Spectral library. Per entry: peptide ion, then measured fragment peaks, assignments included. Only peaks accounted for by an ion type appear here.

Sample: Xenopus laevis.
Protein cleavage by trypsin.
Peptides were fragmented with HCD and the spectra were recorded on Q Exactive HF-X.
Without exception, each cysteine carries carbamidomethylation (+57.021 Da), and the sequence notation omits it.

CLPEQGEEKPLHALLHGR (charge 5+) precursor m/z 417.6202
```text
    101.071/10 <Q immonium>
    102.055/20 <E immonium>
    110.072/40 <H immonium>
    133.043/17 <a1>
    175.119/9 <y1>
    185.104/9 <y3^2+>
    199.108/13 <internal-PE-28>
    227.103/16 <internal-PE>
    232.140/13 <y2>
    246.127/100 <a2>
    251.149/9 <internal-LH>
    274.122/20 <b2>
    338.538/7 <y9^3+>
    369.199/30 <y3>
    371.175/8 <b3>
    402.235/30 <y7^2+>
    482.283/34 <y4>
    507.304/32 <y9^2+>
    595.368/22 <y5>
    666.404/32 <y6>
    803.463/9 <y7>
```
Chance of being right: 99%

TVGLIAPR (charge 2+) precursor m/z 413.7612
```text
    173.129/100 <a2>
    175.119/5 <y1>
    183.113/11 <b2-18>
    201.123/16 <b2>
    255.145/19 <y2-17>
    258.145/13 <b3>
    272.172/11 <y2>
    284.197/4 <internal-GLI>
    326.182/4 <y3-17>
    343.208/9 <y3>
    456.293/20 <y4>
    569.377/6 <y5>
    626.399/95 <y6>
    725.462/3 <y7>
```
Chance of being right: 99%

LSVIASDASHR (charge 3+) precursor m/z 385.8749
```text
    110.071/17 <H immonium>
    157.133/8 <internal-IA-28>
    158.092/9 <y1-17>
    159.113/23 <internal-SV-28>
    173.128/19 <a2>
    175.119/100 <y1>
    185.128/7 <internal-IA>
    185.165/24 <internal-VI-28>
    187.108/18 <internal-SV>
    201.123/11 <b2>
    213.159/10 <internal-VI>
    282.181/6 <b3-18>
    300.191/9 <b3>
    336.657/8 <y6^2+>
    372.173/8 <y7^2+>
    399.209/10 <y3>
    470.247/26 <y4>
    585.274/13 <y5>
    672.306/36 <y6>
    743.342/58 <y7>
    856.425/14 <y8>
```
Chance of being right: 99%

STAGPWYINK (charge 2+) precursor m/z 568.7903
```text
    127.087/11 <internal-GP-28>
    129.102/30 <y1-18>
    130.086/10 <y1-17>
    147.113/20 <y1>
    155.082/11 <internal-GP>
    159.092/9 <W immonium>
    161.092/73 <a2>
    171.076/100 <b2-18>
    173.092/9 <internal-TA>
    189.087/63 <b2>
    226.119/17 <internal-AGP>
    242.113/47 <b3-18>
    244.129/12 <y2-17>
    256.144/16 <internal-PW-28>
    261.156/59 <y2>
    284.139/29 <internal-PW>
    299.136/8 <b4-18>
    341.161/18 <internal-GPW>
    374.239/31 <y3>
    410.722/45 <y6^2+>
    439.231/9 <y7^2+>
    447.202/30 <internal-PWY>
    504.225/19 <internal-GPWY>
    537.303/49 <y4>
    560.286/9 <internal-PWYI>
    723.381/25 <y5>
    820.435/38 <y6>
    877.455/52 <y7>
    948.493/49 <y8>
```
Chance of being right: 99%